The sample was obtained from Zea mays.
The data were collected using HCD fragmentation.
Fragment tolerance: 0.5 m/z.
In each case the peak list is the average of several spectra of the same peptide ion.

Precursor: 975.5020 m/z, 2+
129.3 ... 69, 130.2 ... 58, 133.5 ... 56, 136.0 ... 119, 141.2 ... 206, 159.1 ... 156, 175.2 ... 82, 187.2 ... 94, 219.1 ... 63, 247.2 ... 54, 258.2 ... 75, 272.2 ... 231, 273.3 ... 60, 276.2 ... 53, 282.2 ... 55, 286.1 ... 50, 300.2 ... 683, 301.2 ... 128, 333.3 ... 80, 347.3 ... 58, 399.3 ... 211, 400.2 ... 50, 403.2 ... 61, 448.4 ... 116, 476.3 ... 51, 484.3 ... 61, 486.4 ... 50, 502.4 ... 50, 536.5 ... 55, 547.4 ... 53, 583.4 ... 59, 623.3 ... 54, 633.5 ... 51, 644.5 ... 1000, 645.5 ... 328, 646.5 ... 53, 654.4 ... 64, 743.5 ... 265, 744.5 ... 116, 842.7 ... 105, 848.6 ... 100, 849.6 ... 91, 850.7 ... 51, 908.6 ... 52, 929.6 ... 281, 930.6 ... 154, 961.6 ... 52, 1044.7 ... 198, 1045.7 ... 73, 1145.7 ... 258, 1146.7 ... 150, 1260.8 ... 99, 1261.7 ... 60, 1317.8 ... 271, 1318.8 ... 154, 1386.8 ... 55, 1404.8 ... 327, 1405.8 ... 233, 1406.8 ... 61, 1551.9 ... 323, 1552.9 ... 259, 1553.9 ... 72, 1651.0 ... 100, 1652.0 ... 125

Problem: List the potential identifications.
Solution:
- IWVFSGDTDSVVPVTATR - 0.99

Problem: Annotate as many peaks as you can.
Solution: 175.2 is y1+ | 276.2 is y2+ | 347.3 is y3+ | 448.4 is y4+ | 547.4 is y5+ | 644.5 is y6+ | 743.5 is y7+ | 842.7 is y8+ | 929.6 is y9+ | 1044.7 is y10+ | 1145.7 is y11+ | 1260.8 is y12+ | 1317.8 is y13+ | 1404.8 is y14+ | 1551.9 is y15+ | 1651.0 is y16+ | 300.2 is b2+ | 399.3 is b3+ | 633.5 is b5+ | 258.2 is y2-H2O+ | 282.2 is b2-H2O+ | 272.2 is a2+ | 159.1 is immonium W | 400.2 is b3+ iso1 | 645.5 is y6+ iso1 | 744.5 is y7+ iso1 | 930.6 is y9+ iso1 | 1045.7 is y10+ iso1 | 1146.7 is y11+ iso1 | 1261.7 is y12+ iso1 | 1318.8 is y13+ iso1 | 1405.8 is y14+ iso1 | 1552.9 is y15+ iso1 | 1652.0 is y16+ iso1

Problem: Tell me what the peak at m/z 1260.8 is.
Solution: The signal at m/z 1260.8 is annotated y12+: the last 12 residues (DTDSVVPVTATR), charge 1+.

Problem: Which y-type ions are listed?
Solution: y1, y2, y3, y4, y5, y6, y7, y8, y9, y10, y11, y12, y13, y14, y15 and y16.